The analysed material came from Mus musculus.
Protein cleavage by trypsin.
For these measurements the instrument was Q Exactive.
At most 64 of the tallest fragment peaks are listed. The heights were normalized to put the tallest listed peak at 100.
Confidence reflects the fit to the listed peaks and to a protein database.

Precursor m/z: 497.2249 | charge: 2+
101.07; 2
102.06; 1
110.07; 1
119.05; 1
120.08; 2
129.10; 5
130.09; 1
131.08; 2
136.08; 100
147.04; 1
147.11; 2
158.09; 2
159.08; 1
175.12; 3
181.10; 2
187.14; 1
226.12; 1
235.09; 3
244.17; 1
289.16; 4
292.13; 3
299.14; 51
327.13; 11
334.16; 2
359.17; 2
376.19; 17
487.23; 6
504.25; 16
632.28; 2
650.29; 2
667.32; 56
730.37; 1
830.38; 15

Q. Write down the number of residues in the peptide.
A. The peptide is 8 residues long.

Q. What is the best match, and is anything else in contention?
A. YYYQSGGR
Certainty: very strong, 99%

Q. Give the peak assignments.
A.
immonium Q: 101.07
immonium Y: 136.08
y1-NH3: 158.09
y1: 175.12
y3: 289.16
int. YQ: 292.13
a2: 299.14
b2: 327.13
y6²⁺: 334.16
y4-NH3: 359.17
y4: 376.19
y5-NH3: 487.23
y5: 504.25
y6-NH3: 650.29
y6: 667.32
y7: 830.38

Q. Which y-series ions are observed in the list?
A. y1, y3, y4, y5, y6 and y7.

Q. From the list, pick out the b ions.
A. b2.

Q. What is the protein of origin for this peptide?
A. Potassium voltage-gated channel subfamily A member 6 (Kcna6, Q61923), residues 98 to 105; number of other genes with the same peptide: 6.

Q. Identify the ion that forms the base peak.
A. The peak at m/z 136.08 comes from immonium Y, that is, the immonium ion of tyrosine.